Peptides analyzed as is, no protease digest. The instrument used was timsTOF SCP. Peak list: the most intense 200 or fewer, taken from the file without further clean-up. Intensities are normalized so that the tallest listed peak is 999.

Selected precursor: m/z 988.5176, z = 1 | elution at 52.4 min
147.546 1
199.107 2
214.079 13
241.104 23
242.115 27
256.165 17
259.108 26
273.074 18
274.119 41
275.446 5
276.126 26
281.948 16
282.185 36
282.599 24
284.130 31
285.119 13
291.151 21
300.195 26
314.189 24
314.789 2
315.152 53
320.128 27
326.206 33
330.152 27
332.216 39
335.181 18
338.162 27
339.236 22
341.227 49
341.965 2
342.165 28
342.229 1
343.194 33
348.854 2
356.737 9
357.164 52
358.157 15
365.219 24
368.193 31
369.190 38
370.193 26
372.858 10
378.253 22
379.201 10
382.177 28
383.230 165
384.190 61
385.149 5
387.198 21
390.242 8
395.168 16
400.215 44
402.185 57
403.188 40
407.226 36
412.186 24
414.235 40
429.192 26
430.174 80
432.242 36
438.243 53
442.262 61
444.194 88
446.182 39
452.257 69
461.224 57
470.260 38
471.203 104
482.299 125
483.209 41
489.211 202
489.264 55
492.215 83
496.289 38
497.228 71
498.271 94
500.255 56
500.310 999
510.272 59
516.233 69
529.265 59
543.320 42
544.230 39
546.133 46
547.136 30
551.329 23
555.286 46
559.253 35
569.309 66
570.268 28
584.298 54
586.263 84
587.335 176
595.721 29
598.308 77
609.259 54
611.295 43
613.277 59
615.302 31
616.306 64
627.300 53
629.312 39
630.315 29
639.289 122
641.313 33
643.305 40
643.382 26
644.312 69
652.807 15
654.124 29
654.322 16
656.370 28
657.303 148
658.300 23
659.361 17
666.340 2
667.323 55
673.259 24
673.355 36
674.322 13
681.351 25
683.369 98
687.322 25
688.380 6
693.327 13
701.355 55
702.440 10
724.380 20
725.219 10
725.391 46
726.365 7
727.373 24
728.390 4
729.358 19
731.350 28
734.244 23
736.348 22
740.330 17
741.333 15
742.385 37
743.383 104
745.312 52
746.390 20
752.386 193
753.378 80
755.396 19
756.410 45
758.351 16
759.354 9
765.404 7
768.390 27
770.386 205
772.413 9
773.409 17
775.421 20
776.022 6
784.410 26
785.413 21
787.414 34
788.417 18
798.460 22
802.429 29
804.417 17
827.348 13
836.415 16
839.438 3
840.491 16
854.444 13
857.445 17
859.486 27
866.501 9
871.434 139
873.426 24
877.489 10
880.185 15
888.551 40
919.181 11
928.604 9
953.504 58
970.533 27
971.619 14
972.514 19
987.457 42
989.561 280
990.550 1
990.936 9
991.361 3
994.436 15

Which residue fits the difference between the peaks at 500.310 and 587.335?
The spacing comes out at 87.025. That corresponds to serine (S), residue mass 87.032.

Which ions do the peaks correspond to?
274.119 [internal-WS], 282.185 [internal-PAL], 315.152 [internal-QW], 332.216 [y3], 383.230 [internal-PALT], 402.185 [internal-QWS], 471.203 [b4-H2O], 482.299 [y5-H2O], 489.211 [b4], 500.310 [y5], 586.263 [b5], 587.335 [y6], 629.312 [a6], 630.315 [a6 M+1], 639.289 [b6-H2O], 657.303 [b6], 658.300 [b6 M+1], 742.385 [a7], 770.386 [b7], 871.434 [b8]

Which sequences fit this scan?
SQWSPALTV
Est. probability: 0.99
Other possibilities: nothing close